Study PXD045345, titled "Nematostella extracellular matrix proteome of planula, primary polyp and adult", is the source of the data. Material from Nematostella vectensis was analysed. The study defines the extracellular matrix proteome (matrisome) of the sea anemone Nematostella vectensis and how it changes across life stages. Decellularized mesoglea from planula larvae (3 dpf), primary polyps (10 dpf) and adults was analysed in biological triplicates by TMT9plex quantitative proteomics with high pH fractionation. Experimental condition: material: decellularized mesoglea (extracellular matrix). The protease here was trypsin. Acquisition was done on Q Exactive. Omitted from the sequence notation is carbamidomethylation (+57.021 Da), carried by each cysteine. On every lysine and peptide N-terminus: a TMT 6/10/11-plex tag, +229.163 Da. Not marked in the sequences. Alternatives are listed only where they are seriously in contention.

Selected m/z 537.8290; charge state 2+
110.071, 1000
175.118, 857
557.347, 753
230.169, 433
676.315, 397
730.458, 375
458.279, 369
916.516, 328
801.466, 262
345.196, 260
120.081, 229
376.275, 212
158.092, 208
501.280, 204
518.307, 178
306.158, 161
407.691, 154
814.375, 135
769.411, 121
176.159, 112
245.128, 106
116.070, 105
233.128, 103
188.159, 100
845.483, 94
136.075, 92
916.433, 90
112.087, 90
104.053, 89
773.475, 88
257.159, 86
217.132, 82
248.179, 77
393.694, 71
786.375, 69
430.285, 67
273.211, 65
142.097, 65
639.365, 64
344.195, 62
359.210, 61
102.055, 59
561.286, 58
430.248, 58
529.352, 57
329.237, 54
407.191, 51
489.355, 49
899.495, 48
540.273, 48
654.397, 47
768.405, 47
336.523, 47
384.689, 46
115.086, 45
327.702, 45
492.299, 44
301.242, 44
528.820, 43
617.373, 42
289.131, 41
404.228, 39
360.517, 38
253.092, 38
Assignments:
imm R-NH3: 112.087
imm F: 120.081
y1-NH3: 158.092
y1: 175.118
int(PF-CO): 217.132
tag ion: 230.169
int(PF): 245.128
y2-NH3: 257.159
int(VPF): 344.195
b1: 345.196
y3-NH3: 404.228
a2: 430.285
b2: 458.279
y4-NH3: 501.280
y4: 518.307
prec-H2O++: 528.820
a3: 529.352
b3: 557.347
y5: 617.373
b4: 654.397
y6: 730.458
a5: 773.475
b5: 801.466
Putative peptide: DLVPFVR [high, 99%]
PTMs: only the fixed ones | Elemental formula: C48[13C]4H84N11[15N]O12 | Calculated mass: 1073.6436 Da | Mass error: -0.2 ppm | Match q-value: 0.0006 | Organism: Nematostella vectensis